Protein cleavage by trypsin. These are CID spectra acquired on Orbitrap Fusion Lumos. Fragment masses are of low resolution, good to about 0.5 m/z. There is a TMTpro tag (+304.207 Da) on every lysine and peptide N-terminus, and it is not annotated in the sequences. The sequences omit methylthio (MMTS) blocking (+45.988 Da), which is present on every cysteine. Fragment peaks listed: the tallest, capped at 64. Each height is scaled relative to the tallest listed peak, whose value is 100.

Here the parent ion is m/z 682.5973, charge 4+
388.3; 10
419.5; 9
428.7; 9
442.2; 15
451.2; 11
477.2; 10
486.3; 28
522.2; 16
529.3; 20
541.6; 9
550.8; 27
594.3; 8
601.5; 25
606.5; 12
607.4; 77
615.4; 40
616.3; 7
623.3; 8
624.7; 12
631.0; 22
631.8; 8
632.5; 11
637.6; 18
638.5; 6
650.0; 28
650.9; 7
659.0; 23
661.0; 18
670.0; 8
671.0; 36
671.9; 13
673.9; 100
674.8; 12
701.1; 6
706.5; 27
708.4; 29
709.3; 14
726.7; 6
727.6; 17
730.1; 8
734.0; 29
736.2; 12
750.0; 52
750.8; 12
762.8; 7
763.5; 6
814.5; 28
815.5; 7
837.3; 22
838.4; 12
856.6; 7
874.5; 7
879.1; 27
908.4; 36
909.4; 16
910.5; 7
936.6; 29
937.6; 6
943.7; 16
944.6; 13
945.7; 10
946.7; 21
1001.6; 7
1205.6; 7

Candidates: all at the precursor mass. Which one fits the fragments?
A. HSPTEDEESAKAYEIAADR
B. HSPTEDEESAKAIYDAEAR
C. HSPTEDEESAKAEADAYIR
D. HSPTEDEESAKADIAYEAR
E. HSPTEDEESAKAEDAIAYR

Chosen: C (HSPTEDEESAKAEADAYIR).

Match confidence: 99%
Ions assigned: 607.4 is b11³⁺, 750.0 is y11²⁺, 615.4 is b8²⁺, 908.4 is y8, 671.0 is y9²⁺, 936.6 is y14²⁺, 708.4 is y6, 734.0 is y17³⁺, 486.3 is b6²⁺, 814.5 is y12²⁺, 879.1 is y13²⁺, 550.8 is b7²⁺, 706.5 is y10²⁺, 659.0 is b9²⁺, 837.3 is y7, 529.3 is b2, 727.6 is b4, 909.4 is y8+i, 522.2 is y4, 442.2 is b1, 709.3 is y6+i, 736.2 is b15³⁺, 451.2 is y3, 428.7 is b5²⁺, 762.8 is y18³⁺, 856.6 is b5